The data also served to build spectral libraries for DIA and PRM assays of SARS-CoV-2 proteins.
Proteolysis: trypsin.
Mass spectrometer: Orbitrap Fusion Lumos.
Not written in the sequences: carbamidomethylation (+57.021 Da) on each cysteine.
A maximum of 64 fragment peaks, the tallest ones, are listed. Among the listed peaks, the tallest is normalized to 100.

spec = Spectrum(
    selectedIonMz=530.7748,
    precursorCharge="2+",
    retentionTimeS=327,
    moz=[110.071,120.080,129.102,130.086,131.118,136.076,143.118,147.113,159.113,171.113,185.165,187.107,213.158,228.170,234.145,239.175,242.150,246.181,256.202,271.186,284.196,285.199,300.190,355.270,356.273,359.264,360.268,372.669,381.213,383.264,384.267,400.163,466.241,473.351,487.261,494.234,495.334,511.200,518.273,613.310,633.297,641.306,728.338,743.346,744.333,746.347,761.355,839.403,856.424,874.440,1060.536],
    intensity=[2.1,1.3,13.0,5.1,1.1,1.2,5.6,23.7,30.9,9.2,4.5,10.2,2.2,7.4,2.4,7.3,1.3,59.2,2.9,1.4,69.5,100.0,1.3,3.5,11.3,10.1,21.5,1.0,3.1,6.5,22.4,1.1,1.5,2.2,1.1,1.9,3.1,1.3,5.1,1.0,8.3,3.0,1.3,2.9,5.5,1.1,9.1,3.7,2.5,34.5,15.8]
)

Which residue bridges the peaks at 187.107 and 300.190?
Here the gap is 113.083, a match for leucine or isoleucine (L/I) with its residue mass of 113.084.

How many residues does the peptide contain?
Number of residues: 9.

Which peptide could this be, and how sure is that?
SVLQDHFSK (confidence 99%)

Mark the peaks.
H immonium (110.071) | F immonium (120.080) | y1-H2O (129.102) | y1-NH3 (130.086) | y1 (147.113) | a2 (159.113) | b2 (187.107) | y2 (234.145) | b3 (300.190) | y6-NH3 2+ (372.669) | y3 (381.213) | int. DHF (400.163) | y8 2+ (487.261) | int. LQDH (494.234) | y4 (518.273) | y5 (633.297) | y6-H2O (743.346) | y6-NH3 (744.333) | y6 (761.355) | y7-H2O (856.424) | y7 (874.440) | p (1060.536)

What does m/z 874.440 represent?
mz=874.440; ion=y7; description=the last 7 residues (LQDHFSK), charge 1+

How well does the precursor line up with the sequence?
Theoretical m/z 530.7747; mass error +0.1 ppm.

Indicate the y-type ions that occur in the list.
y1, y2, y3, y4, y5, y6, y7 and y8.

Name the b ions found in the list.
b2 and b3.